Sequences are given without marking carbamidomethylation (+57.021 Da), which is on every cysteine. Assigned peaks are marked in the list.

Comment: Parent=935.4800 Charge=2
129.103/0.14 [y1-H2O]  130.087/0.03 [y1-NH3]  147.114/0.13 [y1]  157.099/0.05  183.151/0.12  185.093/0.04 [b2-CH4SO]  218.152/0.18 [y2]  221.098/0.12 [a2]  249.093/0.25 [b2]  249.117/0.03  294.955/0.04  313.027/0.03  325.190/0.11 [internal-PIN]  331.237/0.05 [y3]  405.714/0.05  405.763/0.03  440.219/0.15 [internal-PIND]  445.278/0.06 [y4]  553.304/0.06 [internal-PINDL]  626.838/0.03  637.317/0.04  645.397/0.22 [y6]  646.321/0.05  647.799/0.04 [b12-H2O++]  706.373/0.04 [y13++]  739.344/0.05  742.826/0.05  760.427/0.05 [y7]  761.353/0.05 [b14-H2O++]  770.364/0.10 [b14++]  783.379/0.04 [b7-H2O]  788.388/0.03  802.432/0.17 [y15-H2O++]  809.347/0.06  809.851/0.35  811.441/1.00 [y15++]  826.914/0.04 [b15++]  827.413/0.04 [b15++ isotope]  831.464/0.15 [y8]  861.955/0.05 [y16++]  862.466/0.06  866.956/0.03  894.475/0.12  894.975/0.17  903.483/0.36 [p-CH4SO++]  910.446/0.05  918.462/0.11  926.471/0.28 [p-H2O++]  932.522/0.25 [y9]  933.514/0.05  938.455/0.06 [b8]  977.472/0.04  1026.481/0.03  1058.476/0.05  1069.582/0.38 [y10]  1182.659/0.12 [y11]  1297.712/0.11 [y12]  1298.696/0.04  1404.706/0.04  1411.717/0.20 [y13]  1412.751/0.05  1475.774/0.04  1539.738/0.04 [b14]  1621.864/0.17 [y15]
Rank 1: M(ox)TPINDLHTADSLNLAK, firm, 99%
Monoisotopic mass: 1868.9302 Da
Mass error: +8.1 ppm
Share of listed intensity explained: 73%
From protein: Beta-adducin (ADD2, P35612)
Location: 112-128

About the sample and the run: The sample was obtained from Homo sapiens. MS2 fragmentation method: HCD.